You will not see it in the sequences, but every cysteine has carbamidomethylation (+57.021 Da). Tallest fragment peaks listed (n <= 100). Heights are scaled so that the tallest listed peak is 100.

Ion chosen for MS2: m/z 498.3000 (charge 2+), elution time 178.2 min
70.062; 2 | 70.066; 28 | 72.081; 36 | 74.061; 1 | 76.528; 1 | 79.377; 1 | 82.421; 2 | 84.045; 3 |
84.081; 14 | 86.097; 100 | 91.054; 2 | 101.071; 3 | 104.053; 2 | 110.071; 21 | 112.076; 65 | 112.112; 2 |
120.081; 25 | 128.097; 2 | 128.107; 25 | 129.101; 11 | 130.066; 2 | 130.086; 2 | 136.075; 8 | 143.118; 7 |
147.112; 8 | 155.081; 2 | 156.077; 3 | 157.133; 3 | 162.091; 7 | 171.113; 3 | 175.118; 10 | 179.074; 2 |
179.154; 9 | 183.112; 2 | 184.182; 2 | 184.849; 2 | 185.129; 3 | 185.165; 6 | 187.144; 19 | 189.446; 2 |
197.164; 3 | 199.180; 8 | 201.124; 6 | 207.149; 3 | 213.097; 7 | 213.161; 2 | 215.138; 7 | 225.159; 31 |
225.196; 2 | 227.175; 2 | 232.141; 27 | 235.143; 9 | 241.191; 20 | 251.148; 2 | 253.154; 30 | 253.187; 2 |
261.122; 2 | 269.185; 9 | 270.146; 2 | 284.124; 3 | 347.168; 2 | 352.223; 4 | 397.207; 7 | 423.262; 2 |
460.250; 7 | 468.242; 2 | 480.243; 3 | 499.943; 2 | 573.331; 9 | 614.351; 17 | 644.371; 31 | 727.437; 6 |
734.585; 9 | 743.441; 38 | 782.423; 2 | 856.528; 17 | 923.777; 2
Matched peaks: 70.066 (Imm-P), 72.081 (Imm-V), 86.097 (Imm-L/I), 112.076 (a1), 143.118 (int VA-CO), 157.133 (int AL-CO), 171.113 (int VA), 175.118 (y1), 185.129 (int AL), 185.165 (int LV-CO), 199.180 (int LL-CO), 213.161 (int LV), 225.159 (a2), 227.175 (int LL), 232.141 (y2), 235.143 (b2-H2O), 253.154 (b2), 347.168 (y3), 352.223 (b3), 423.262 (b4), 460.250 (y4), 573.331 (y5), 644.371 (y6), 743.441 (y7), 856.528 (y8)
Candidates, best first:
  [Acetyl]-PLVALLDGR [firm]
Chemical formula: C45H78N12O13 | Precursor error: +4.3 ppm | Explained intensity: 61% | Cleavages seen: 8 of 8

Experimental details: organism=Homo sapiens. The study asks which proteins and pathways depend on ARID1A status in ovarian clear cell carcinoma cell lines. ARID1A wild-type OVCA429 cells with or without CRISPR knockout of ARID1A, and ARID1A-mutant OVISE cells with or without doxycycline-induced wild-type ARID1A expression, were compared by label-free proteomics in biological triplicates. The sample: strain: OVISE; material: cultured cells; genotype: ARID1A mutant with tet-inducible wild-type ARID1A; treatment: doxycycline (ARID1A induction); dose: 1 µg/ml; time: 96 h; medium: RPMI 1640 with 10% fetal calf serum. Proteins were proteolysed with trypsin. Ions fragmented via HCD.